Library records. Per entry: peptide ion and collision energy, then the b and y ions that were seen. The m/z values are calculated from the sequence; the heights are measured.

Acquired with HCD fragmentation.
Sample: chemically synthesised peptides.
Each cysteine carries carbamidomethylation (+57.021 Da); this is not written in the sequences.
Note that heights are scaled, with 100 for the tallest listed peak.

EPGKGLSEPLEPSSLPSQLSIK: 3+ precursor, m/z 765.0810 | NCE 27
147.1128 3 y1
227.1026 2 b2
260.1969 2 y2
347.2289 4 y3
386.7318 16 y7(2+)
443.2738 2 y8(2+)
448.2296 1 b9(2+)
460.3130 2 y4
469.2405 2 b5
504.7717 4 b10(2+)
569.2930 10 b11(2+)
578.8323 95 y11(2+)
582.3246 2 b6
588.3715 1 y5
643.3535 5 y12(2+)
669.3566 3 b7
675.4036 3 y6
704.8514 1 b14(2+)
748.4219 5 y14(2+)
761.3934 4 b15(2+)
772.4564 100 y7
798.3992 9 b8
885.5404 9 y8
972.5724 18 y9
1008.5360 10 b10
1059.6045 14 y10
1137.5786 34 b11
1156.6572 72 y11
1285.6998 6 y12
1521.7795 1 b15

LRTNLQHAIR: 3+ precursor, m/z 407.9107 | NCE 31
175.1190 39 y1
243.1452 4 b4(2+)
248.6532 38 y4(2+)
270.1924 7 b2
288.2030 20 y2
299.6872 6 b5(2+)
359.2401 84 y3
369.2245 4 y6(2+)
371.2401 2 b3
432.2459 7 b7(2+)
467.7645 3 b8(2+)
476.7698 2 y8(2+)
485.2831 100 b4
496.2990 100 y4
598.3671 43 b5
624.3576 18 y5
726.4257 46 b6

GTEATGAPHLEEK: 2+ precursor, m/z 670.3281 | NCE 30
147.1128 6 y1
159.0764 19 b2
276.1554 14 y2
288.1190 23 b3
359.1561 15 b4
376.7005 4 y6(2+)
405.1980 9 y3
440.7298 3 y8(2+)
460.2038 7 b5
491.2536 14 y9(2+)
517.2253 3 b6
518.2820 16 y4
526.7722 13 y10(2+)
588.2624 6 b7
591.2935 11 y11(2+)
641.8173 3 y12(2+)
655.3409 6 y5
752.3937 100 y6
822.3741 5 b9
823.4308 16 y7
880.4523 81 y8
935.4581 5 b10
981.5000 78 y9
1052.5371 39 y10
1064.5007 7 b11
1181.5797 11 y11
1193.5433 4 b12

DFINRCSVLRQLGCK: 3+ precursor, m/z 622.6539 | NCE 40
147.1128 100 y1
263.1026 42 b2
307.1435 31 y2
364.1649 22 y3
477.2490 10 y4
631.3271 35 b10(2+)
646.3307 8 b5
695.3564 28 b11(2+)
745.8876 20 y12(2+)
751.8984 11 b12(2+)
761.4087 12 y6
780.4092 39 b13(2+)
802.4296 35 y13(2+)
860.4245 10 b14(2+)
874.4927 14 y7
893.3934 11 b7
992.4619 13 b8
1105.5459 8 b9

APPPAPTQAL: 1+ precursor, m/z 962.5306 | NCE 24
169.0972 2 b2
266.1499 4 b3
363.2027 3 b4
434.2398 14 b5
529.2980 17 y5
632.3402 3 b7
697.3879 4 y7
760.3988 8 b8
794.4407 100 y8
831.4359 14 b9
891.4935 17 y9

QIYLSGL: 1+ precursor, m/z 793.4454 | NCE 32
132.1019 7 y1
189.1234 9 y2
242.1499 95 b2
276.1554 28 y3
389.2395 7 y4
405.2133 100 b3
518.2973 9 b4
552.3028 11 y5

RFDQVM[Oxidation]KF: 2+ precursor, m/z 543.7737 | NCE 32
166.0863 13 y1
274.1348 4 b4(2+)
294.1812 38 y2
304.1768 2 b2
323.6690 4 b5(2+)
397.1867 2 b6(2+)
419.2037 39 b3
441.2166 11 y3
540.2850 2 y4
547.2623 60 b4
646.3307 100 b5
668.3436 2 y5
793.3661 80 b6
921.4611 6 b7

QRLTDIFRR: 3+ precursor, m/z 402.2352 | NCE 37
166.1137 4 y2(2+)
175.1190 86 y1
239.6479 4 y3(2+)
285.1670 14 b2
296.1899 100 y4(2+)
353.7034 5 y5(2+)
398.2510 5 b3
404.2272 16 y6(2+)
460.7693 28 y7(2+)
478.2885 10 y3
614.3256 67 b5
706.3995 6 y5
727.4097 5 b6

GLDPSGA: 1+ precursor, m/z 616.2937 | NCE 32
147.0764 1 y2
171.1128 7 b2
234.1084 13 y3
286.1397 9 b3
331.1612 100 y4
383.1925 4 b4
446.1881 16 y5
470.2245 4 b5
527.2460 4 b6